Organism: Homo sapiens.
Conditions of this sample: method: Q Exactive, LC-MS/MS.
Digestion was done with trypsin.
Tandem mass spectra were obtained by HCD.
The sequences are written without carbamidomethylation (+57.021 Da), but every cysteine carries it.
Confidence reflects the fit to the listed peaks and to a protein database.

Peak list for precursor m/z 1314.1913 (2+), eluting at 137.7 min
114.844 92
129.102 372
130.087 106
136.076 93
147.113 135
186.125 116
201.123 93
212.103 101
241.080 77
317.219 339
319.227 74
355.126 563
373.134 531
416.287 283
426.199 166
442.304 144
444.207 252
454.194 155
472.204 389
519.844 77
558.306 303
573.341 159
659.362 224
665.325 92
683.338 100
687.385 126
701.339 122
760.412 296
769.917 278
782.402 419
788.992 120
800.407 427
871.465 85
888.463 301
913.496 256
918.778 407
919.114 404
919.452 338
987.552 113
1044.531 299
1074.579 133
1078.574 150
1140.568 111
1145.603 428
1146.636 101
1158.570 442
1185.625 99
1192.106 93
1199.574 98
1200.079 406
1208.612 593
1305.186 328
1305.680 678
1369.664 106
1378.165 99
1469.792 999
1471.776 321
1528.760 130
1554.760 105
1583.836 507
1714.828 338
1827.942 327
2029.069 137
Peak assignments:
1469.792 y14
1305.680 p-17^2
355.126 b3-18
373.134 b3
1583.836 y15
1158.570 b10
1145.603 y11
800.407 b7
782.402 b7-18
472.204 b4
129.102 y1-18
317.219 y3
1305.186 p-18^2
1827.942 y17
888.463 y8
1044.531 b9
760.412 y7
416.287 y4
913.496 b8
444.207 a4
659.362 y6
454.194 b4-18
1078.574 y20^2
147.113 y1
1074.579 y10
701.339 b6
987.552 y9
1140.568 b10-18
1369.664 b12
130.087 y1-17
212.103 internal NP
683.338 b6-18
201.123 internal TV
871.465 y8-17
241.080 b2-18
Peptide call: EENVKTVLMNPNIASVQTNEVGLK - 0.99
Mods: none
Chemical formula: C112H191N31O39S
Monoisotopic mass: 2626.3636 Da
Error: +1.7 ppm
Intensity explained: 65%
Source protein: Carbamoyl-phosphate synthase [ammonia], mitochondrial (CPS1, P31327)
Measured neutral mass: 2626.368 Da